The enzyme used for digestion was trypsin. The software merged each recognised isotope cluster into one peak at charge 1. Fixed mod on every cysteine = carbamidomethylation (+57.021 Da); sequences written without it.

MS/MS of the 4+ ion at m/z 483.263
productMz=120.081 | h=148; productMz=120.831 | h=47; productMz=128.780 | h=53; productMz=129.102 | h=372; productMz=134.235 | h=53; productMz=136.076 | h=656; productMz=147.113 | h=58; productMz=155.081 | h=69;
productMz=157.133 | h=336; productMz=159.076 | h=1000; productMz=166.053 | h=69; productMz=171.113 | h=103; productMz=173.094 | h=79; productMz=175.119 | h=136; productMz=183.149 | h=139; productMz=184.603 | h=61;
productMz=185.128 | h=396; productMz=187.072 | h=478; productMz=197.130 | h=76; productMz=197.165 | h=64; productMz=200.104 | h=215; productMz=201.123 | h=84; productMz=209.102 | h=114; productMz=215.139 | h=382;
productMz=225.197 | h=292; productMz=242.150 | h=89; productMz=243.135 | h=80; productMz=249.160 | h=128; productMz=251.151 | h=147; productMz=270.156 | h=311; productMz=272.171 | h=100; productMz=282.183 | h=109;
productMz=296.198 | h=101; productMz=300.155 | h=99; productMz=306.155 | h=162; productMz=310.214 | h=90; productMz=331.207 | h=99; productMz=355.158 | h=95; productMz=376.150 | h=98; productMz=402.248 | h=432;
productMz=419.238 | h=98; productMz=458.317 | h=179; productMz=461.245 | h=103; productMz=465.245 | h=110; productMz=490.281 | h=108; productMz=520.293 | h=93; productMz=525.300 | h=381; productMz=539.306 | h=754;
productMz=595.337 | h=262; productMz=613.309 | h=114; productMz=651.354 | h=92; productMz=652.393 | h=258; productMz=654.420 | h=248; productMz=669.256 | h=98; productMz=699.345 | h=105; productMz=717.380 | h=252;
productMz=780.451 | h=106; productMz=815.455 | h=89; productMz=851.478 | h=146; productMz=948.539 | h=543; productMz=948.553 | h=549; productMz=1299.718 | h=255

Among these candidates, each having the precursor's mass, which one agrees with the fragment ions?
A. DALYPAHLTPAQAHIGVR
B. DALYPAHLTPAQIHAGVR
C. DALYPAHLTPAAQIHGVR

B (DALYPAHLTPAQIHAGVR). The counts of b and y ions that match are 10 for A, 13 for B and 9 for C.

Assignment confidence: 99%
Fragment annotation: {"a2": 159.076, "y5": 539.306, "Imm-Y": 136.076, "y9": 948.539, "b2": 187.072, "y4": 402.248, "AL internal": 185.128, "LT internal": 215.139, "y10 2+": 525.300, "AL-CO internal": 157.133, "y5 2+": 270.156, "y6": 652.393, "y12": 1299.718, "AQ internal": 200.104, "PAH internal": 306.155, "HL internal": 251.151, "y8": 851.478, "y1": 175.119, "AH internal": 209.102, "y7": 780.451, "b3": 300.155, "y3": 331.207, "PAHL internal": 419.238, "PAHLT internal": 520.293, "QI internal": 242.150, "LT-H2O internal": 197.130}